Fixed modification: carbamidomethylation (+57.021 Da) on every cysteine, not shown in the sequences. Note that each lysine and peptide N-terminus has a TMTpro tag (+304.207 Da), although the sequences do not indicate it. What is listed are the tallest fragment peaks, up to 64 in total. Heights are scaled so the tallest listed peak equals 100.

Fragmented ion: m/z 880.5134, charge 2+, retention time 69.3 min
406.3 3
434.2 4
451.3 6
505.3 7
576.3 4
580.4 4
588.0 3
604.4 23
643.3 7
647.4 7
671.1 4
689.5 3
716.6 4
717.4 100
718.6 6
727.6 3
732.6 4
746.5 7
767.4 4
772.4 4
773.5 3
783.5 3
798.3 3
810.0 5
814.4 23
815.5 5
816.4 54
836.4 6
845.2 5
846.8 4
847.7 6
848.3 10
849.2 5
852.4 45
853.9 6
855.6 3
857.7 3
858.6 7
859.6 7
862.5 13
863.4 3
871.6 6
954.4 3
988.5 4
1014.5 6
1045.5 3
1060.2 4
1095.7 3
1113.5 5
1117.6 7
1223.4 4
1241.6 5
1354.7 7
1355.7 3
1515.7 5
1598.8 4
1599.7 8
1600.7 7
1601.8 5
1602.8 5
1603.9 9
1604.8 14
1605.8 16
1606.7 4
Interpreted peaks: 1117.6: b7, 643.3: y6, 746.5: b4, 1354.7: y12, 647.4: b3, 1014.5: y9, 871.6: prec-H2O++, 1113.5: y10, 1241.6: y11, 772.4: y7, 988.5: b6, 406.3: b1
Top hit: TLQVELEGAQVLR, probability 90%
Modified residues: only the fixed ones; Chemical formula: C71[13C]7H135N19[15N]2O24; Precursor error: -2.4 ppm; Cleavages seen: 6 of 12; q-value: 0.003; From protein: Myomegalin (PDE4DIP, Q5VU43); Location: 902-914; Protein's organism: Homo sapiens; Observed mass: 1759.012 Da

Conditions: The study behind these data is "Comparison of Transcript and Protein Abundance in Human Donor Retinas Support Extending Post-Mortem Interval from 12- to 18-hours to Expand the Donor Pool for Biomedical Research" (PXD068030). The sample is from Homo sapiens. Recorded for this sample: material: retina (macular punch inferior to fovea); mixed in multiplex: post-mortem interval 12 h and 18 h, 7 donors; fraction: high pH fraction 22% acetonitrile. Protease used: trypsin. MS2 spectra: CID, acquired on Orbitrap Eclipse. Fragments were measured at unit resolution, so match them within 0.5 m/z.